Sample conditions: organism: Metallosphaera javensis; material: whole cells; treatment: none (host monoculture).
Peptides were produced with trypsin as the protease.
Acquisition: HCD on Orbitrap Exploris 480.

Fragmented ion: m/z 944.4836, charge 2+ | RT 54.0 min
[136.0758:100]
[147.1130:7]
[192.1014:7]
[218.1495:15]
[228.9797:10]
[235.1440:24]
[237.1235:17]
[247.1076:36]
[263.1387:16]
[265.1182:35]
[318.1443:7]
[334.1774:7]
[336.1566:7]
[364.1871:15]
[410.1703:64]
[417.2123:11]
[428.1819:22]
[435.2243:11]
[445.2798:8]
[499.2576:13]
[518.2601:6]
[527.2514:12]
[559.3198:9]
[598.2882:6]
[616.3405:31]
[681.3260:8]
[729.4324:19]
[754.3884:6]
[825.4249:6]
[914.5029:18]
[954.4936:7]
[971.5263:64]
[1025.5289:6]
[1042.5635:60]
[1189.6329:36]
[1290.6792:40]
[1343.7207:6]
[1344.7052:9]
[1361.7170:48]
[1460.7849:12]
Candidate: YTYVATFAGGQLGNNIAK
ID confidence: 99%
Formula: C86H130N22O26
Calculated monoisotopic mass: 1886.9527 Da
Backbone bonds with an ion: 14 of 17
Measured neutral mass: 1886.953 Da
Residues whose order the peaks leave open: Y1-T2, G10-Q11, N15-I16
Fragment ions:
immonium Y	136.08
y10	971.53
b3-H2O	410.17
y11	1042.56
y14	1361.72
y13	1290.68
y12	1189.63
b2-H2O	247.11
b2	265.12
y6	616.34
internal YV-CO	235.14
b3	428.18
y7	729.43
y9	914.50
a2	237.12
internal YV	263.14
internal TYV	364.19
y2	218.15
a4	499.26
b4	527.25
y15	1460.78
internal TYVA	435.22
y5	559.32
b6-H2O	681.33
y4	445.28
y1	147.11
internal YVA	334.18
y10-NH3	954.49
b5	598.29
y11-NH3	1025.53